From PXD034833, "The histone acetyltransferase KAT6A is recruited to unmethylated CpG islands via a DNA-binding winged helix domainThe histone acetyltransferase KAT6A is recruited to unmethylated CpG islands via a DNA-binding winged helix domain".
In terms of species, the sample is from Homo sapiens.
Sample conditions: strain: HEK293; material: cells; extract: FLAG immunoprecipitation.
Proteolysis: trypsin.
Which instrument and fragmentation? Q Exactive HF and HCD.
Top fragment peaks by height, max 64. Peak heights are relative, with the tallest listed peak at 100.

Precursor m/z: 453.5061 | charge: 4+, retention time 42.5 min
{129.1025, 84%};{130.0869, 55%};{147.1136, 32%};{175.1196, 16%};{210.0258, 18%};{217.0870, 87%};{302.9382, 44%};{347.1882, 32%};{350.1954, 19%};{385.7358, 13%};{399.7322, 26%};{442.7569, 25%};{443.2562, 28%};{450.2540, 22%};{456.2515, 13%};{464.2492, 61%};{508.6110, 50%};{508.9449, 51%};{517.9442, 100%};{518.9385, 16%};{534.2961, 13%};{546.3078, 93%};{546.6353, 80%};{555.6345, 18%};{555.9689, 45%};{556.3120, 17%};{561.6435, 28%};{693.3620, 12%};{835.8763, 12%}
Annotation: y1-H2O at 129.10, y1-NH3 at 130.09, y1 at 147.11, b6++ at 350.20, b7++ at 399.73, y7++ at 442.76, y7++ M+1 at 443.26, b11+++ at 456.25, b8++ at 464.25, b13+++ at 517.94, b14+++ at 555.63, y12++ at 693.36
Proposed peptides:
1. RRLSEGVEPWRGQLK | 99%
Molecular formula: C79H131N27O22 | Theoretical neutral mass: 1809.9962 Da | Share of listed intensity explained: 43% | Cleavages seen: 7 of 14 | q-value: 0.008 | Precursor neutral mass: 1809.995 Da